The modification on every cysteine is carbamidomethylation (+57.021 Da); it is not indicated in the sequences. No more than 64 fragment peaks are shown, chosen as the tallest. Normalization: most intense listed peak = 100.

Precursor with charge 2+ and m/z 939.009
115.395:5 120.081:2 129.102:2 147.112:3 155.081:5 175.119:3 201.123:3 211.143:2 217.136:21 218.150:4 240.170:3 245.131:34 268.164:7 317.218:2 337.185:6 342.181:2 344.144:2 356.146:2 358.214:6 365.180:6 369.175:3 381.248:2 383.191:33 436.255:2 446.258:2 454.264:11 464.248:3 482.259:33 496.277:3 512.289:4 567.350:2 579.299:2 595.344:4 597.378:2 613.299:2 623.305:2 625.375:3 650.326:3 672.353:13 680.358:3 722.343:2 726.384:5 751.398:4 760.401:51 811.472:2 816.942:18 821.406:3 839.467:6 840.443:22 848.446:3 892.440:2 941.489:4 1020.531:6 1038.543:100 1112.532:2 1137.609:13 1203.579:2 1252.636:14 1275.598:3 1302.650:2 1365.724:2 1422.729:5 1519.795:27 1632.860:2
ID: MILPGLDVPTPAPEEVAK
Probability correct: 99%
Mods: none
Chemical formula: C85H141N19O26S
Theoretical neutral mass: 1876.0016 Da
Explained intensity: 83%
Cleavages seen: 13 of 17
Source protein: Fructose-bisphosphate aldolase (AXG93_684s1190, A0A176W6T7)
Observed mass: 1876.003 Da
Specificity: one end was not made by the enzyme
Residues whose order the peaks leave open: M1-I2, P4-G5, P11-A12, P13-E14
Ions assigned:
y1 147.11
y2 218.15
y3 317.22
y4 446.26
y6 672.35
y8 840.44
y9 941.49
y10 1038.54
y11 1137.61
y12 1252.64
y13 1365.72
y15 1519.80
y15 2+ 760.40
y16 2+ 816.94
b2 245.13
b3 358.21
b5 512.29
b6 625.38
b8 839.47
y1-H2O 129.10
y2-NH3 201.12
y10-H2O 1020.53
y15-H2O 2+ 751.40
a2 217.14
a6 597.38
a8 811.47
int. PG 155.08
int. LP 211.14
int. LPG 268.16
int. PEE 356.15
int. ILPG 381.25
int. PGLD 383.19
int. PTPAP 464.25
int. PGLDV 482.26
int. PAPEEV 623.31

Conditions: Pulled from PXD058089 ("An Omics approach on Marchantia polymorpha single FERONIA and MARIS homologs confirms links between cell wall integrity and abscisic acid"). Species sampled: Marchantia polymorpha. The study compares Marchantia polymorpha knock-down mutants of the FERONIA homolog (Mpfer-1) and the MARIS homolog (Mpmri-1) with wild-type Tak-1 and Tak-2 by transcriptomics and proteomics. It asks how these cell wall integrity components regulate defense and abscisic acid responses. Sample details: run type: fraction series; material: thallus with rhizoids; pooled conditions: Tak-1, Tak-2, Mpfer-1, Mpmri-1; extract: strong cation exchange fractionation; fraction: SCX fraction 5. Digested with trypsin. The instrument in this experiment was Q Exactive Plus; ions were fragmented by HCD.